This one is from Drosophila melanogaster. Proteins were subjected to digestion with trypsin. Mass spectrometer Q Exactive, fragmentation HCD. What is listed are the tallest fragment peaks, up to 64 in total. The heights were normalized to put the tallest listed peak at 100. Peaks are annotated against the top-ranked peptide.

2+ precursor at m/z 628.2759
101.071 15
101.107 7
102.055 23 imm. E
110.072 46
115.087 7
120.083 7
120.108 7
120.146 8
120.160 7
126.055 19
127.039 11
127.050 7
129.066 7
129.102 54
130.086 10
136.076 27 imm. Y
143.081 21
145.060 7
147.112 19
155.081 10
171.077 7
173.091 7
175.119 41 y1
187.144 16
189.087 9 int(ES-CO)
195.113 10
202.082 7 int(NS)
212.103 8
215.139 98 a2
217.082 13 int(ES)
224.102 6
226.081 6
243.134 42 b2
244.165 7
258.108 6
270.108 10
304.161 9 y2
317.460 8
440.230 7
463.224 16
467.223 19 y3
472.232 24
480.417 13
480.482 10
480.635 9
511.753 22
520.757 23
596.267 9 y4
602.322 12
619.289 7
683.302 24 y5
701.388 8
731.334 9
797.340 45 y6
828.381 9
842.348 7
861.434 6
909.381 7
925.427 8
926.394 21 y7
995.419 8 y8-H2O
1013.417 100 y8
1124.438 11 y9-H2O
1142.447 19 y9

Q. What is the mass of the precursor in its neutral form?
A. The value is 1254.537 Da, the product of (m/z − 1.00728) and 2.

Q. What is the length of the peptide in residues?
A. Its length is 10 residues.

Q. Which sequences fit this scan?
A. LESENSEYER, confident

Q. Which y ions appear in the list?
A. y1, y2, y3, y4, y5, y6, y7, y8 and y9.

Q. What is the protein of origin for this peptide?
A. Pre-mRNA-processing factor 6 (Prp6, Q9VVU6), residues 641 to 650.

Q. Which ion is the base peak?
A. Peak at m/z 1013.417, assigned y8: the last 8 residues (SENSEYER), charge 1+.